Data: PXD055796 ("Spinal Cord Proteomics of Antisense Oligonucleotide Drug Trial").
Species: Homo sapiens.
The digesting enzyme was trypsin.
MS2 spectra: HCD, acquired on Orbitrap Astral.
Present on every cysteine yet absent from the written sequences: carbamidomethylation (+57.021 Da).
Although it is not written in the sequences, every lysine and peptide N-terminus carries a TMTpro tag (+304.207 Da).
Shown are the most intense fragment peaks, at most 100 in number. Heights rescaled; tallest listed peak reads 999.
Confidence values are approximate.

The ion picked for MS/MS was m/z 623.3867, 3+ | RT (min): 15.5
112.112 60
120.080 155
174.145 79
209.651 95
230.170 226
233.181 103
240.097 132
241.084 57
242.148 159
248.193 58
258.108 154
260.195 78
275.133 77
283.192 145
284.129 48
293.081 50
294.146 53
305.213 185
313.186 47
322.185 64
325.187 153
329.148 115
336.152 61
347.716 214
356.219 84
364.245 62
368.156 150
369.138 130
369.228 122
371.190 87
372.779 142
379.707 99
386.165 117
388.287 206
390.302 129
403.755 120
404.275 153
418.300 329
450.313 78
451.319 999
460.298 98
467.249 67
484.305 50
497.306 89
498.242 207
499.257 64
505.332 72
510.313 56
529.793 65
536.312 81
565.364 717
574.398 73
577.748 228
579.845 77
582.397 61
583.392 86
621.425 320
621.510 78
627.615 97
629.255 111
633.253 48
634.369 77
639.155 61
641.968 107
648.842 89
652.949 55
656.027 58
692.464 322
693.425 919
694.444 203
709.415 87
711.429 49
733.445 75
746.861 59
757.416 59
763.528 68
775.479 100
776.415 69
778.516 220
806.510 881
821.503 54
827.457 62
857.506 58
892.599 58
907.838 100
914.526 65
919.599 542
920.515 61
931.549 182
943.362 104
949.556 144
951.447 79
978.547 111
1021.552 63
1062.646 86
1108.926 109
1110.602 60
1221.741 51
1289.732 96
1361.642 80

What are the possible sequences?
IIQFIQEQLK (confidence 99%)

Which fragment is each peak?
[(451.32, "y(1)"), (806.51, "b(4)"), (919.60, "b(5)"), (418.30, "b(1)"), (692.46, "y(3)"), (778.52, "a(4)"), (305.21, "intact tag"), (931.55, "y(5)-H2O"), (120.08, "F immonium"), (368.16, "internal QEQ-H2O"), (949.56, "y(5)"), (390.30, "a(1)"), (386.17, "internal QEQ"), (371.19, "internal IQE"), (1062.65, "y(6)"), (821.50, "y(4)")]

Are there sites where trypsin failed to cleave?
None present.

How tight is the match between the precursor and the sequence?
Theoretical m/z = 623.3882, thus error = -2.4 ppm.